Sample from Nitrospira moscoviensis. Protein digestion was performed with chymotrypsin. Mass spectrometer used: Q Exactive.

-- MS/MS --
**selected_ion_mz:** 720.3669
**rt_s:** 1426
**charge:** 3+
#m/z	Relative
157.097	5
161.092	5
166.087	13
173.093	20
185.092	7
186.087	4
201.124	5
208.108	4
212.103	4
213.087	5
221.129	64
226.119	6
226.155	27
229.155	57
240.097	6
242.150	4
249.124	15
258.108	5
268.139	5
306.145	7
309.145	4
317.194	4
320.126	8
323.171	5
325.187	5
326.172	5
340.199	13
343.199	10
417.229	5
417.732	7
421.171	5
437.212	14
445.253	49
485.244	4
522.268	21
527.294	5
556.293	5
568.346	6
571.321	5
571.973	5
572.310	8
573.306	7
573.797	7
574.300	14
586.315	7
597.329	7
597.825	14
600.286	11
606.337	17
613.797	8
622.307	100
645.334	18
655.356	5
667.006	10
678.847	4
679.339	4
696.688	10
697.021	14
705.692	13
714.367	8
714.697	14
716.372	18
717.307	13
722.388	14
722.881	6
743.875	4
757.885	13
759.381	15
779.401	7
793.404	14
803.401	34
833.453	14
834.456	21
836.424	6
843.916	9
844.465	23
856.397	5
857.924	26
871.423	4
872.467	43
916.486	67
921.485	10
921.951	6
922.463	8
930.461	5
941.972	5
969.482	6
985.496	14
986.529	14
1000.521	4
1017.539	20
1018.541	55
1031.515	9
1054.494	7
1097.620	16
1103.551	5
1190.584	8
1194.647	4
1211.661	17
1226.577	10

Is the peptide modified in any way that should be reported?
The answer is no.

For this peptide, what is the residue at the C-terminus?
It is alanine (A).

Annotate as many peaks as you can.
161.092: y2+, 173.093: b2+, 258.108: internal-AAD, 317.194: y3+, 323.171: y6++, 343.199: internal-LSAA, 437.212: b8++, 445.253: y4+, 485.244: b9-NH3++, 556.293: y5-H2O+, 574.300: y5+, 613.797: b12-NH3++, 622.307: b12++, 645.334: y6+, 678.847: b13++, 714.367: precursor-H2O+++, 714.697: precursor-NH3+++, 716.372: y7+, 757.885: b15++, 779.401: y15++, 793.404: b16++, 803.401: y8+, 856.397: b8-NH3+, 857.924: b17++, 916.486: y9+, 921.951: b18++, 941.972: y18-NH3++, 969.482: b9-NH3+, 985.496: y19-NH3++, 1031.515: y10+, 1226.577: b12-NH3+

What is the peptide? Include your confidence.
{"TASGERDRLAADLSAAEQRAA": "99%"}

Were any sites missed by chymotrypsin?
2, after L9 and L13.